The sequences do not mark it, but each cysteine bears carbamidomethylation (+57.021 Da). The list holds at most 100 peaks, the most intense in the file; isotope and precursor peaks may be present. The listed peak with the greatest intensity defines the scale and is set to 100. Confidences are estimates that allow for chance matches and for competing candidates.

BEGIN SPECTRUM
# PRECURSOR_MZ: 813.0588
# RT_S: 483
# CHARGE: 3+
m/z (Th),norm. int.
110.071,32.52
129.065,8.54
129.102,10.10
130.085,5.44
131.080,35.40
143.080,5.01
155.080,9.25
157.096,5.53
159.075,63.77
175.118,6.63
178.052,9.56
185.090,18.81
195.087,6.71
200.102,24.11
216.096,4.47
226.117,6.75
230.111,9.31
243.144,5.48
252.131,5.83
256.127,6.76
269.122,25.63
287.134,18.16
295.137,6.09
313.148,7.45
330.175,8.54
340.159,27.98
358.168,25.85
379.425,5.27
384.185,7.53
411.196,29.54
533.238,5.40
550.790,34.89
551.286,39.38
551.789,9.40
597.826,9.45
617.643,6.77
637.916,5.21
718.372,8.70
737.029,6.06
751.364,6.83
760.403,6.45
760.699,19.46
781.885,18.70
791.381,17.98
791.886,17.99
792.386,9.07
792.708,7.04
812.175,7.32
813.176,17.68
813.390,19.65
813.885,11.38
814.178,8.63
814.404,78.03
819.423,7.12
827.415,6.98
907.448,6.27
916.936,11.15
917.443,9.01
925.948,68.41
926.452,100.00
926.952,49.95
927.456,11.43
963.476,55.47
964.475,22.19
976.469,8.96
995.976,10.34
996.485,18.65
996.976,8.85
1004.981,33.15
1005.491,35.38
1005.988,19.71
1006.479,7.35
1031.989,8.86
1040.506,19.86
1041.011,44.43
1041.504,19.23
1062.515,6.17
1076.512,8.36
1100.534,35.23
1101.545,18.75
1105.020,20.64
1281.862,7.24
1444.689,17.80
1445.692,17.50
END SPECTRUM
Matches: {"SAAGAAGTPTAHGSTVHGSTAQGSTVR": 0.99}
Mods: none; Formula: C98H161N35O38; Calculated mass: 2436.1742 Da; Explained intensity: 67%; Cleavages seen: 15 of 26; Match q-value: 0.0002; From protein: non-specific serine/threonine protein kinase (pkaH, Q9L0I2); Residues: 363-389; Neutral mass: 2436.155 Da; Order not shown by the fragments: S1-A2, P9-A11, G13-V16, G18-S19, A21-S24, T25-V26
Fragment assignments:
926.452 → y19++ isotope
925.948 → y19++
159.075 → b2+
963.476 → y10+
926.952 → y19++ 2nd isotope
1041.011 → y22++ isotope
131.080 → a2+
1005.491 → y21++ isotope
1100.534 → y11+
1004.981 → y21++
110.071 → imm H
411.196 → b6-H2O+
340.159 → b5-H2O+
358.168 → b5+
269.122 → b4-H2O+
200.102 → internal-AQ
964.475 → y10+ isotope
1040.506 → y22++
1005.988 → y21++ 2nd isotope
1041.504 → y22++ 2nd isotope
1101.545 → y11+ isotope
996.485 → y21-NH3++
287.134 → b4+
791.886 → y16++ isotope
791.381 → y16++
1444.689 → y15+
1445.692 → y15+ isotope
927.456 → y19++ 3rd isotope
916.936 → y19-H2O++
995.976 → y21-H2O++
230.111 → b3+
792.386 → y16++ 2nd isotope
917.443 → y19-H2O++ isotope
976.469 → y20++
1031.989 → b24++
718.372 → y7+
129.065 → internal-AG
330.175 → a5+
819.423 → y8+
256.127 → internal-GTP
195.087 → internal-HG
175.118 → y1+
143.080 → internal-AA

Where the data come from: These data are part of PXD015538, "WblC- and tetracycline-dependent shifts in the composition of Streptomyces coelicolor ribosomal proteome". Material from Streptomyces coelicolor A3(2) was analysed. Conditions of this sample: strain: A3(2); material: 70S ribosome fraction; genotype: wild type; treatment: untreated. Digestion was done with trypsin. Fragmentation by HCD; spectra measured on Q Exactive.